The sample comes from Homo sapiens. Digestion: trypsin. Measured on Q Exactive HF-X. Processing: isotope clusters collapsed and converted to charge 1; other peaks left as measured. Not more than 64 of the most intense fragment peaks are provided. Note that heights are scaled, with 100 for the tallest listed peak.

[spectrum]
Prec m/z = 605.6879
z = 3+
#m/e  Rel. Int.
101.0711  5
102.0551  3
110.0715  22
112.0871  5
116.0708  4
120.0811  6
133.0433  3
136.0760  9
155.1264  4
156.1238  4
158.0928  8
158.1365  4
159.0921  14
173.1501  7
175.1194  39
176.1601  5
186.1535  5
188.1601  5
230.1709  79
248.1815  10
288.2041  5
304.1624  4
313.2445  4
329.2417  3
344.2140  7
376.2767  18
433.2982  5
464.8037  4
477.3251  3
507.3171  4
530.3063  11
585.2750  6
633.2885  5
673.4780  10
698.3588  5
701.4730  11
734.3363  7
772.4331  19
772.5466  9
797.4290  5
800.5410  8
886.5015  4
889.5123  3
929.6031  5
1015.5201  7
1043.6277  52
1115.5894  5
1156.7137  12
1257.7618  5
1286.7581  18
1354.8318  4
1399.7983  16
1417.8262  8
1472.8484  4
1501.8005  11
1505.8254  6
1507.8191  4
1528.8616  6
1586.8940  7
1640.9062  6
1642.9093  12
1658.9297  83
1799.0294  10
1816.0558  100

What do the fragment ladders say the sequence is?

Precursor at m/z 605.6879 and 3+, hence neutral mass 1814.042 Da.

Take water plus a proton (19.018) as the start and read the y series from the C-terminus:
y1 175.1194: +156.1016 = R
y2 288.2041: +113.0847 = L/I
y4 530.3063: +242.1022 = maybe N + Q; order not shown
y6 772.4331: +242.1268 = maybe E + L/I; order not shown
y8 1015.5201: +243.0870 = maybe D + Q, or E + N, or G + W; order not shown
Between the last y ion and the whole peptide (MH+): 799.53 = a gap, not read here

For the b series, read from the N-terminus and start from a proton (1.007):
b1 344.2140: +343.2067 = N with the terminal +229.16
b2 701.4730: +357.2590 = K(+229.16)
b3 800.5410: +99.0680 = V
b5 1043.6277: +243.0867 = maybe D + Q, or E + N, or G + W; order not shown
b6 1156.7137: +113.0860 = L/I
b8 1399.7983: +243.0846 = maybe D + Q, or E + N, or G + W; order not shown
Subtract the last b ion from the whole peptide (MH+, less water): 397.24 = a gap, not read here

Joining the ladders at b 1156.7137 and y 530.3063: 129.04 = E
Joining the ladders at b 1399.7983 and y 530.3063: 114.05 = N
Joining the ladders at b 1399.7983 and y 288.2041: 128.05 = Q

Sequence with mass gaps: (tmt)-NK(tmt)V[243.0867]LENQLR. L = Leu or Ile.

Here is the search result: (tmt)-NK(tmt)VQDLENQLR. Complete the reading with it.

Gap 243.0867 -> QD (243.086)
The peptide's calculated mass is 1814.042 Da.

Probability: 99%
Ion assignments: 101.07 imm(Q) | 102.06 imm(E) | 112.09 imm(R-NH3) | 158.09 y1-NH3 | 175.12 y1 | 230.17 cleaved tag | 288.20 y2 | 344.21 b1 | 464.80 b4^2 | 530.31 y4 | 673.48 a2 | 701.47 b2 | 772.43 y6 | 772.55 a3 | 800.54 b3 | 1015.52 y8 | 1043.63 b5 | 1156.71 b6 | 1399.80 b8